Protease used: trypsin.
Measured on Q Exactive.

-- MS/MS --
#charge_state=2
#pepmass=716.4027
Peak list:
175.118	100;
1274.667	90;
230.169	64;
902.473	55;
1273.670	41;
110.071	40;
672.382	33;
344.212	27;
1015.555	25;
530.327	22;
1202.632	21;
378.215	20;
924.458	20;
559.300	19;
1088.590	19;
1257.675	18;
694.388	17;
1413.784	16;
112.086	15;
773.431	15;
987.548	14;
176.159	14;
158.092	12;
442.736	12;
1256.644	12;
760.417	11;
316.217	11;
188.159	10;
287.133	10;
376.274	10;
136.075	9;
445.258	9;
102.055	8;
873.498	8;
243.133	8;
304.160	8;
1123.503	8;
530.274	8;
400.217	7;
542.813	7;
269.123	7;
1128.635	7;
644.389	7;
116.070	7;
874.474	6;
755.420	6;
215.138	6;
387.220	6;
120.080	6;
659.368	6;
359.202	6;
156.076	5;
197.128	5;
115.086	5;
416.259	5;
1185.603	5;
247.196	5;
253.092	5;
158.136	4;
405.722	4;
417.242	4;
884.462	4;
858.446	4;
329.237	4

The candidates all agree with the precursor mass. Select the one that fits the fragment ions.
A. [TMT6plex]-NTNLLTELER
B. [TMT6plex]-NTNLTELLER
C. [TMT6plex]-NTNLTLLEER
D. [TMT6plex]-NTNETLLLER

Answer: B
Matched b and y ions by option: 14 for A, 18 for B, 14 for C and 14 for D.

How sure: 0.99
Fragment annotation: 175.118 is y1 | 304.160 is y2 | 417.242 is y3 | 530.327 is y4 | 659.368 is y5 | 760.417 is y6 | 873.498 is y7 | 987.548 is y8 | 1088.590 is y9 | 344.212 is b1 | 445.258 is b2 | 559.300 is b3 | 672.382 is b4 | 773.431 is b5 | 902.473 is b6 | 1015.555 is b7 | 1128.635 is b8 | 1257.675 is b9 | 158.092 is y1-NH3 | 287.133 is y2-NH3 | 400.217 is y3-NH3 | 755.420 is b5-H2O | 884.462 is b6-H2O | 316.217 is a1 | 644.389 is a4 | 874.474 is a6 | 197.128 is internal-LT-H2O | 215.138 is internal-LT | 243.133 is internal-EL | 102.055 is imm. E | 112.086 is imm. R-NH3 | 230.169 is cleaved tag